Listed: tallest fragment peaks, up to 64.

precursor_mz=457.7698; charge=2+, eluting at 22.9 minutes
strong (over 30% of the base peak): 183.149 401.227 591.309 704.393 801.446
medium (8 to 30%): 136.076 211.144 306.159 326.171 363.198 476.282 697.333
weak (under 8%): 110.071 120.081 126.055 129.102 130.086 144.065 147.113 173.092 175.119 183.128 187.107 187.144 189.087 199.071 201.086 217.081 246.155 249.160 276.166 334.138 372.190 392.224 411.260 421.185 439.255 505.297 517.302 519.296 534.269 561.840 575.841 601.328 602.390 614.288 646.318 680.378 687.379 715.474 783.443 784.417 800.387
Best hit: IPLDISTR
Reliability: almost certain
Modified residues: none
Chemical formula: C40H71N11O13
Mass error: +1.9 ppm
Matched intensity: 78%
Species: Akkermansia muciniphila
Observed mass: 913.525 Da
Order not shown by the fragments: none
What each peak is:
mz,ion
175.119,y1
183.149,a2
189.087,internal ST
211.144,b2
276.166,y2
326.171,internal PLD
363.198,y3
392.224,y7-H2O²⁺
401.227,y7²⁺
411.260,a4
439.255,b4
476.282,y4
591.309,y5
704.393,y6
783.443,y7-H2O
784.417,y7-NH3
801.446,y7

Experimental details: Organism of origin: Akkermansia muciniphila ATCC BAA-835. Experimental condition: strain: MucT (ATCC BAA-835); material: cells; medium: basal medium; treatment: vehicle control; time: 12 h. Proteins were cut into peptides with trypsin. MS/MS on Orbitrap Exploris 480, fragmentation by HCD.